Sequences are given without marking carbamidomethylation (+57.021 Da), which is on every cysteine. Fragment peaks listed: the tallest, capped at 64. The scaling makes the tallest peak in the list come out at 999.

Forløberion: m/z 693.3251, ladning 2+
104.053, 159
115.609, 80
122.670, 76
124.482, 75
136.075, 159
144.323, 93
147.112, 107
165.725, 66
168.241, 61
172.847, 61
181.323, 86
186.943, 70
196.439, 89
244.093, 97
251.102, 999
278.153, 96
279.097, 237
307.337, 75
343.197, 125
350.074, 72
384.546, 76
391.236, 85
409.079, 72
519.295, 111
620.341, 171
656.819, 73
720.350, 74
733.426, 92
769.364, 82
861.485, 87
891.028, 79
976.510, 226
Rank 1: DYMDQLTQIMK, probability 99%
Matched intensity: 67%; From protein: mitogen-activated protein kinase (mapk13, A0A671W2E9); Protein's organism: Sparus aurata; Order taken from the database: D1-Y2
Fragment assignments:
251.102	a2+
279.097	b2+
976.510	y8+
620.341	y5+
136.075	imm. Y
104.053	imm. M
343.197	int(QLT)
519.295	y4+
147.112	y1+
244.093	int(DQ)
278.153	y2+
733.426	y6+
861.485	y7+
391.236	y3+

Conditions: Taxon: Sparus aurata. Conditions of this sample: material: skin mucus; treatment: hypoxia. The digest was prepared with trypsin. Tandem mass spectra were obtained on Q Exactive.